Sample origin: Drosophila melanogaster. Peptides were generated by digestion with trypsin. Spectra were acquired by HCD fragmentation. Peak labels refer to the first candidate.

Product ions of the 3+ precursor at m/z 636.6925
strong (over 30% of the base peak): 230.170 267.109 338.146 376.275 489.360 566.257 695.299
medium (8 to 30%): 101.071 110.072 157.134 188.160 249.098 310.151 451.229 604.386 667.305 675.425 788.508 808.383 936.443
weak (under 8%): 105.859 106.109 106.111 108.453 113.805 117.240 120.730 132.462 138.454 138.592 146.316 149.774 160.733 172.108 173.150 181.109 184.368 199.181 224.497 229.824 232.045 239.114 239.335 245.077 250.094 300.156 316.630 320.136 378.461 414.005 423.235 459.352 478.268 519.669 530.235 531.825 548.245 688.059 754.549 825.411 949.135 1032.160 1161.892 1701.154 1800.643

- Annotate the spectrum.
  immonium Q = 101.07, immonium H = 110.07, whole tag = 230.17, a2 = 239.11, DE internal = 245.08, b2-H2O = 249.10, b2 = 267.11, AID internal = 300.16, a3 = 310.15, b3-H2O = 320.14, b3 = 338.15, y1 = 376.28, a4 = 423.24, b4 = 451.23, y2 = 489.36, b5-H2O = 548.25, b5 = 566.26, y3 = 604.39, a6 = 667.31, y4 = 675.43, b6 = 695.30, y5 = 788.51, b7 = 808.38, b8 = 936.44

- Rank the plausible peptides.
  [Acetyl]-SHAIDELQAIIADLK[TMT6plex] (almost certain)

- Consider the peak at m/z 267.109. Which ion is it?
  m/z: 267.109 | Ion: b2 | Description: the first 2 residues (SH), charge 1+